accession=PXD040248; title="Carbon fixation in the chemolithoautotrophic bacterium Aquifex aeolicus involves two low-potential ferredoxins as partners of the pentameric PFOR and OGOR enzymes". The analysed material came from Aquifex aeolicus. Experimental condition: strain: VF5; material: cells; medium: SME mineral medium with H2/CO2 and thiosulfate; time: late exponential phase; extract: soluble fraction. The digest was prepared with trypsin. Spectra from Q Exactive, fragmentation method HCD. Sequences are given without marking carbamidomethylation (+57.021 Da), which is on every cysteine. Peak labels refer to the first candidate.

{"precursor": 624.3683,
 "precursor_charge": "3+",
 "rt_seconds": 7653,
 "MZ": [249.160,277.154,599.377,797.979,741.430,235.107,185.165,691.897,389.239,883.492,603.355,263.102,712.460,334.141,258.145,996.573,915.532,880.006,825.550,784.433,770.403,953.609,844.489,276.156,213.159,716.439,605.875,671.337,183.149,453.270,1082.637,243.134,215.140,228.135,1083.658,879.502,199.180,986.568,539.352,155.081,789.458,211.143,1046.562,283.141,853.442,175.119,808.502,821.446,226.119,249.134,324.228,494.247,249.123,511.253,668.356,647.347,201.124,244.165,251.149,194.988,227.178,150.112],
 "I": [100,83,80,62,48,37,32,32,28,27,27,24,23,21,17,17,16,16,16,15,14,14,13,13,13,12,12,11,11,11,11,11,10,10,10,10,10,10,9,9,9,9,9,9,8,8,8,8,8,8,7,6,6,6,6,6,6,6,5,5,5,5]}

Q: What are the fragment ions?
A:
* 276.156 = y2 +EK
* 389.239 = y3 +L
* 599.377 = y5 +PI
* 712.460 = y6 +I
* 825.550 = y7 +I
* 953.609 = y8 +Q
* 1082.637 = y9 +E
* 605.875 = y10(2+) +K
* 691.897 = y12(2+) +GD
* 741.430 = y13(2+) +V
* 797.979 = y14(2+) +L
* 879.502 = y15(2+) +Y
* 277.154 = b2 +IY
* 789.458 = b7
* 1046.562 = b9 +EQ
* 258.145 = y2-18
* 808.502 = y7-17
* 249.160 = a2
* 183.149 = int(IP-28)
* 185.165 = int(LV-28)
* 199.180 = int(II-28)
* 211.143 = int(IP)
* 213.159 = int(LV)
* 215.140 = int(LE-28)
* 227.178 = int(II)
* 243.134 = int(LE)
* 324.228 = int(IIP)
* 453.270 = int(PILE)
* 880.006 = y15(2+)+i

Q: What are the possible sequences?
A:
1. IYLVGDKEQIIPILEK - secure, 99%

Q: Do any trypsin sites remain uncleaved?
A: Total missed: 1 (after K7).

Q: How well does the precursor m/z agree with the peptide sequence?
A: With a calculated m/z of 624.3678, the error comes to +0.8 ppm.